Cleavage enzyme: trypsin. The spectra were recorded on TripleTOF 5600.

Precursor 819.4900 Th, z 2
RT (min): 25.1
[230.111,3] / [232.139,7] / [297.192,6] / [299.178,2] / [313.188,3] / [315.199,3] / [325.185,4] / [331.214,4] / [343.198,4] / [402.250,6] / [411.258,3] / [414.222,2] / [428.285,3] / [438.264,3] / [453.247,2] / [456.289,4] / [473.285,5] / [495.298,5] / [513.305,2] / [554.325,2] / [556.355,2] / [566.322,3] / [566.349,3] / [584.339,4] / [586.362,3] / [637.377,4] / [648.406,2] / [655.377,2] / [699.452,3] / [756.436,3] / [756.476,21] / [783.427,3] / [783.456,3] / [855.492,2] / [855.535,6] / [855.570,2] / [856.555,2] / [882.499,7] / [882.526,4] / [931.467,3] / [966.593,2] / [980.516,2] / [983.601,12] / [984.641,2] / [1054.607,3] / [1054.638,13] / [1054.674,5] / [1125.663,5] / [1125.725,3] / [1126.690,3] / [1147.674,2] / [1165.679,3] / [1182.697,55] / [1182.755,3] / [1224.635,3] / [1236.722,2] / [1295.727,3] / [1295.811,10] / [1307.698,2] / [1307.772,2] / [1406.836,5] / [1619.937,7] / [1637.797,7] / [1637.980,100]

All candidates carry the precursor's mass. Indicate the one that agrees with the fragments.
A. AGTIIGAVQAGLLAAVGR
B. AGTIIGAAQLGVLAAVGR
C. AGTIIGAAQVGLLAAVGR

AGTIIGAAQVGLLAAVGR, choice C. Matches among the b and y ions: 20 for A, 21 for B and 24 for C.

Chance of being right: 99%
Interpreted peaks: 230.111 b3 | 232.139 y2 | 313.188 internal IGAA | 325.185 b4-H2O | 331.214 y3 | 343.198 b4 | 402.250 y4 | 428.285 a5 | 438.264 b5-H2O | 456.289 b5 | 473.285 y5 | 495.298 b6-H2O | 513.305 b6 | 566.322 b7-H2O | 584.339 b7 | 586.362 y6 | 637.377 b8-H2O | 655.377 b8 | 699.452 y7 | 756.476 y8 | 783.427 b9 | 855.535 y9 | 882.499 b10 | 983.601 y10 | 1054.638 y11 | 1125.663 y12 | 1147.674 b13-H2O | 1165.679 b13 | 1182.697 y13 | 1236.722 b14 | 1307.772 b15 | 1406.836 b16 | 1637.980 p